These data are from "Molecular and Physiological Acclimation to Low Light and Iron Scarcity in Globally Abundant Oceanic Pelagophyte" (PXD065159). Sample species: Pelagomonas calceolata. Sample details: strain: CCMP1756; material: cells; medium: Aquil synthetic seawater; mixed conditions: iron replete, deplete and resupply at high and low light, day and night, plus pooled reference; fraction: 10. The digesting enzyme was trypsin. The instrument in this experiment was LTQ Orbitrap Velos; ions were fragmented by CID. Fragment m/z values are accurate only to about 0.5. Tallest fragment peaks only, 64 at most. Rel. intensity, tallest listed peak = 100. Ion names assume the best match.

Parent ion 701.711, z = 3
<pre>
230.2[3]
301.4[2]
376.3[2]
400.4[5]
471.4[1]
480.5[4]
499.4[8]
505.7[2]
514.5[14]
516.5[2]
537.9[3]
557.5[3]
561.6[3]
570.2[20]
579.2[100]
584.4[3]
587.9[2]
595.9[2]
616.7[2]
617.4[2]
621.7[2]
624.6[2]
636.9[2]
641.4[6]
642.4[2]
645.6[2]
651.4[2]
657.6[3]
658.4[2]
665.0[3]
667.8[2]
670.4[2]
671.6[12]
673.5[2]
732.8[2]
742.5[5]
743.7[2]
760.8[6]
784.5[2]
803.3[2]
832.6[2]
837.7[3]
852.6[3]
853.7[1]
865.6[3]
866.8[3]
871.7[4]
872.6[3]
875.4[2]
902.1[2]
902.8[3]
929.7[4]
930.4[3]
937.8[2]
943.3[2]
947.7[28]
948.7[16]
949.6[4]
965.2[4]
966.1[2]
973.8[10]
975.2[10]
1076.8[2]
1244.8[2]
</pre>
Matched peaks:
* 579.2 = y10^2+
* 947.7 = b6
* 570.2 = y10-H2O^2+ or y10-NH3^2+
* 948.7 = b6 iso1
* 514.5 = y9^2+
* 499.4 = b3
* 641.4 = y6
* 742.5 = y7
* 400.4 = b2
* 965.2 = b15^2+
* 871.7 = y8
* 852.6 = y14^2+
* 865.6 = b13^2+
* 584.4 = y5
* 832.6 = b5
* 301.4 = b1
* 642.4 = y6 iso1
* 902.1 = y15^2+
Proposed peptide: (+229.16)-AVVWFDERETGPLQAR, 99%
PTMs: a TMT 6/10/11-plex tag on the N-terminus | Formula: C92[13C]4H148N25[15N]O27 | Calculated monoisotopic mass: 2102.1112 Da | Matched intensity: 63% | Backbone bonds with an ion: 12 of 15 | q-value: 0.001 | Residues the ladder does not order: W4-F5, P12-L13, Q14-A15